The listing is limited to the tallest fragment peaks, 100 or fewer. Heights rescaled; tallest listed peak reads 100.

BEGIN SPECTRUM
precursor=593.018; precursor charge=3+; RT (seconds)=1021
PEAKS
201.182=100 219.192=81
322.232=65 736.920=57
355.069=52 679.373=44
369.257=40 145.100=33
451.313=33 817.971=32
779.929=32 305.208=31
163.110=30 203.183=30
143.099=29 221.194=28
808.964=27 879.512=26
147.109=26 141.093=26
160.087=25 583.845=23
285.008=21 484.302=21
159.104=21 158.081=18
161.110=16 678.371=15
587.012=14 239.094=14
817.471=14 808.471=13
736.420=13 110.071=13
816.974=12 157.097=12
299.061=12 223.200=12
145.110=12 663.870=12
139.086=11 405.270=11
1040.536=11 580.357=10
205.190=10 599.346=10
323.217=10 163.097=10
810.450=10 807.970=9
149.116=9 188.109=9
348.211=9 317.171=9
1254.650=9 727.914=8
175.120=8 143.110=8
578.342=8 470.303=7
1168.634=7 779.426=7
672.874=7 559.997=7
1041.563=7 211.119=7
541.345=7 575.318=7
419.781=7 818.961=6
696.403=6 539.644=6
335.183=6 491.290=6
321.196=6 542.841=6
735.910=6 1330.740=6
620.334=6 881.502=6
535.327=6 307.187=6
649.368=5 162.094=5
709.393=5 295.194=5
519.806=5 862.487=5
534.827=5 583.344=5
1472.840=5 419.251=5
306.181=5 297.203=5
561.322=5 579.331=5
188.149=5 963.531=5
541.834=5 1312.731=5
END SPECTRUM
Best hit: [iTRAQ8plex]-K[iTRAQ8plex]TETEEK[iTRAQ8plex]
Chance of being right: 90%
Elemental formula: C56[13C]21H133N18[15N]3O25
Theoretical neutral mass: 1776.0397 Da
Bond coverage: 6 of 6
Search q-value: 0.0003
Source protein: Beta-thymosin 3 (C7M84_021315, A0A423U8V3)
Protein positions: 397-403
Taxon: Penaeus vannamei
Annotated peaks:
369.26,b1++
419.78,b2++
451.31,y1
484.30,b3++
534.83,b4++
535.33,b4++ 13C
580.36,y2
587.01,precursor-H2O+++
599.35,b5++
663.87,b6++
709.39,y3
810.45,y4
1040.54,y6

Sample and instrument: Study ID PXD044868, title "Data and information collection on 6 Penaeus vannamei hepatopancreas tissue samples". The sample analysed here came from Penaeus vannamei. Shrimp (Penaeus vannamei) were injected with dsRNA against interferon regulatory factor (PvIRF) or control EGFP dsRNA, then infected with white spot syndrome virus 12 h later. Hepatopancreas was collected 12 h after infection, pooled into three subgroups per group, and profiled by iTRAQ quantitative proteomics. Enzyme used for proteolysis: trypsin. Spectrometer: Q Exactive HF.